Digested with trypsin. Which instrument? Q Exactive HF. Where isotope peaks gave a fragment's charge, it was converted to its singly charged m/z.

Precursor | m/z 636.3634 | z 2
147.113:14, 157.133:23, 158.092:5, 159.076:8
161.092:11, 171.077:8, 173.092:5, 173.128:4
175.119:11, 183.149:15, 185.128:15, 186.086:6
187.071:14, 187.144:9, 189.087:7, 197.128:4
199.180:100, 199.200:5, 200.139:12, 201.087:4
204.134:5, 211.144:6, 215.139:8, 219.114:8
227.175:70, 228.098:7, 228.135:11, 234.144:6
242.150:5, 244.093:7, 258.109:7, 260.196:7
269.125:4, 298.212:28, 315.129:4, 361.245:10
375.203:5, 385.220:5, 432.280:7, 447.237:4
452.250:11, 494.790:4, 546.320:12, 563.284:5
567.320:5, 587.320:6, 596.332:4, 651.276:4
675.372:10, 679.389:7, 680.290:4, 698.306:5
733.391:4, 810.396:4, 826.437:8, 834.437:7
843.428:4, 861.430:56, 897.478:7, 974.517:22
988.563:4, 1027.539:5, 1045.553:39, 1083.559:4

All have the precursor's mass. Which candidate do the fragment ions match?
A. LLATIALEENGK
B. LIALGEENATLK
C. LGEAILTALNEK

Answer B: LIALGEENATLK. Matched fragment ions of the b and y series: 6 for A, 11 for B and 2 for C.

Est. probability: 0.99
Peaks accounted for: y1 +K 147.113 | y2 +L 260.196 | y3 +T 361.245 | y4 +A 432.280 | y5 +N 546.320 | y6 +E 675.372 | y8 +GE 861.430 | y9 +L 974.517 | y10 +A 1045.553 | b2 +LI 227.175 | b3 +A 298.212 | y8-H2O 843.428 | y10-H2O 1027.539 | a2 199.180 | internal-IA-CO 157.133 | internal-NA-CO 158.092 | internal-GE-CO 159.076 | internal-AT 173.092 | internal-IA 185.128 | internal-NA 186.086 | internal-GE 187.071 | internal-TL-CO 187.144 | internal-TL-H2O 197.128 | internal-TL 215.139 | internal-ALG 242.150 | internal-EN 244.093 | internal-ENA 315.129